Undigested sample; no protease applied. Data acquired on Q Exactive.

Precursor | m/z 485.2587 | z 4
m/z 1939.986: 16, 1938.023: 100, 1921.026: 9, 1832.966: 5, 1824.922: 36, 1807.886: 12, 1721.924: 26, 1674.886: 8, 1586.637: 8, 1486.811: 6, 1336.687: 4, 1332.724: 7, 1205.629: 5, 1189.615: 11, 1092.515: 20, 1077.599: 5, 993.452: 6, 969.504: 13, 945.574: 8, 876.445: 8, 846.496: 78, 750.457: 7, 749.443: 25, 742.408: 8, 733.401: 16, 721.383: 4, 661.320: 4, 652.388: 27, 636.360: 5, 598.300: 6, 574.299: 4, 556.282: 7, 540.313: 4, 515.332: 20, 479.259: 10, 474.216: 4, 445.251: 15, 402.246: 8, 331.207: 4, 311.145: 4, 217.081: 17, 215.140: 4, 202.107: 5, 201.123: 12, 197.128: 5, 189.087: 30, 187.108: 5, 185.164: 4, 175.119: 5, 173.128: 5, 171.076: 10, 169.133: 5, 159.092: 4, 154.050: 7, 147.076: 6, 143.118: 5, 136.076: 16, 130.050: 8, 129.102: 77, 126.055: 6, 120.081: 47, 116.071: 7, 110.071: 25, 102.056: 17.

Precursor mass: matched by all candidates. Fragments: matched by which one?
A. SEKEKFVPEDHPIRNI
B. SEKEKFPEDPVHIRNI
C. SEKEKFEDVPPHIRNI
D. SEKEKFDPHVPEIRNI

SEKEKFEDVPPHIRNI, choice C.

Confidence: 0.99
Peak assignments: 846.496 = y7, 120.081 = imm(F), 189.087 = a2, 652.388 = y5, 1721.924 = y14, 110.071 = imm(H), 749.443 = y6, 1092.515 = b9, 515.332 = y4, 217.081 = b2, 102.056 = imm(E), 969.504 = precursor(2+), 1189.615 = y10, 402.246 = y3, 945.574 = y8, 1674.886 = b14-H2O, 993.452 = b8, 1832.966 = y15-H2O, 197.128 = int. VP, 169.133 = int. VP-CO, 1336.687 = y11, 474.216 = b4